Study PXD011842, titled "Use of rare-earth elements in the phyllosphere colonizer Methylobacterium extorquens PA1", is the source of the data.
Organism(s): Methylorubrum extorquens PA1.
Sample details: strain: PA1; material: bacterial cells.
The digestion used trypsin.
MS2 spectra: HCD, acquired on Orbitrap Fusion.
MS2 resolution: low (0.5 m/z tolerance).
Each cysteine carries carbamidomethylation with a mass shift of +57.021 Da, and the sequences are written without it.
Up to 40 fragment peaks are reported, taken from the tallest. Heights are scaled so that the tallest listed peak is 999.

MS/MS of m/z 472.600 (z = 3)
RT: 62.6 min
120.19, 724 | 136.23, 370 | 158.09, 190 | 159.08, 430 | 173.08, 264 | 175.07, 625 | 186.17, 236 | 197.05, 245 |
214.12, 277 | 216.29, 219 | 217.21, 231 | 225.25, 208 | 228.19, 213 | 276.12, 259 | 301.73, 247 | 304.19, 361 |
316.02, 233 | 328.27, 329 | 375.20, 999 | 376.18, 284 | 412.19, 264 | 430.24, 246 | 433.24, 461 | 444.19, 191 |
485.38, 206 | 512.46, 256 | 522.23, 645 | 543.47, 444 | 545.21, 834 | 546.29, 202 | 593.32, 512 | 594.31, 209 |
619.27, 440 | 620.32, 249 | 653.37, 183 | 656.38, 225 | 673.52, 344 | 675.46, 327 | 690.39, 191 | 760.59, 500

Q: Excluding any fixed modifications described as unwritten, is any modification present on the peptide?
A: No.

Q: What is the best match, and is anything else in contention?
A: SEVNLLSQAVVTR
P(correct): 99%
Other contenders: none in contention

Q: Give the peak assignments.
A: y3 = 375.20, y5 = 545.21, y1 = 175.07, y7 = 760.59, b5 = 543.47, y6 = 673.52, y3 isotope = 376.18, b4-H2O = 412.19, y2 = 276.12, b10-H2O(2+) = 512.46, b4 = 430.24, b3 = 316.02, b2 = 217.21, b6 = 656.38, y5 isotope = 546.29, y1-NH3 = 158.09

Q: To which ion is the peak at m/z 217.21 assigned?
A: Ion b2 is the peak at m/z 217.21: the first 2 residues (SE), charge 1+.

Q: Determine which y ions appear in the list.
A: y1, y2, y3, y5, y6 and y7.